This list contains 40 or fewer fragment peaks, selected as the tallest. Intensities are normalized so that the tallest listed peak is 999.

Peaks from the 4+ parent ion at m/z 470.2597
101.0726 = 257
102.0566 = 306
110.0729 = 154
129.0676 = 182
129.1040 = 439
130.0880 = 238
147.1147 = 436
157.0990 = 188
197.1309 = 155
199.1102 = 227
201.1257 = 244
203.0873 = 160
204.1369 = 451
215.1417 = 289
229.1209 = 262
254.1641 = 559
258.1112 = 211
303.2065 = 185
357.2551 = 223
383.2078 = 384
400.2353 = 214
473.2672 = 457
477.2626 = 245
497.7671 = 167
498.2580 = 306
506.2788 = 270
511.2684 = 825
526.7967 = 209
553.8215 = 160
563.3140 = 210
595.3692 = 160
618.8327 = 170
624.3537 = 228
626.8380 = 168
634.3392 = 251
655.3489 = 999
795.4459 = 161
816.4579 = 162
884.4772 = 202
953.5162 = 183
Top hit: RPEQLEIQTMHGTPLK
Probability correct: 0.99
Elemental formula: C81H136N24O25S | Precursor error: +14.2 ppm | Intensity explained: 44% | Stretches of unproven order: R1-P2, I7-Q8, T9-T13, P14-L15
Peak assignments:
Imm-Q	101.0726
Imm-E	102.0566
Imm-H	110.0729
y1-H2O	129.1040
y1-NH3	130.0880
y1	147.1147
b2	254.1641
y3	357.2551
b3	383.2078
y9-NH3²⁺	498.2580
b4	511.2684
y10²⁺	563.3140
y11-H2O²⁺	618.8327
b5	624.3537
y8	884.4772

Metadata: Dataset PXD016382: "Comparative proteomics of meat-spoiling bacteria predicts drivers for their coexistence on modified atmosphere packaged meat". Sample details: material: bacterial cells; medium: meat simulation medium; time: exponential growth phase. The enzyme used for digestion was trypsin. Mass spectrometer Q Exactive HF-X, fragmentation HCD.